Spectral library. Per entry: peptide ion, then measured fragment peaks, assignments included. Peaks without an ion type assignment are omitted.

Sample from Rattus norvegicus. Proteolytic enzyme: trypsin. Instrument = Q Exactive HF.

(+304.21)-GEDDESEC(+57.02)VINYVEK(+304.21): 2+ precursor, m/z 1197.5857
305.214 | 288 [tag ion]; 362.236 | 125 [b(1)]; 451.320 | 935 [y(1)]; 491.278 | 162 [b(2)];
580.362 | 900 [y(2)]; 606.305 | 457 [b(3)]; 679.431 | 633 [y(3)]; 721.332 | 691 [b(4)];
842.494 | 484 [y(4)]; 850.374 | 498 [b(5)]; 937.407 | 251 [b(6)]; 956.537 | 1000 [y(5)];
1066.449 | 582 [b(7)]; 1069.622 | 533 [y(6)]; 1168.689 | 164 [y(7)]; 1188.580 | 216 [parent-H2O++];
1226.481 | 902 [b(8)]; 1297.553 | 185 [a(9)]; 1325.549 | 964 [b(9)]; 1328.722 | 222 [y(8)];
1438.632 | 808 [b(10)]; 1544.794 | 156 [y(10)]; 1552.673 | 549 [b(11)]; 1673.837 | 157 [y(11)];
1715.737 | 423 [b(12)]; 1814.807 | 227 [b(13)]; 1943.847 | 180 [b(14)]
Est. probability: 0.99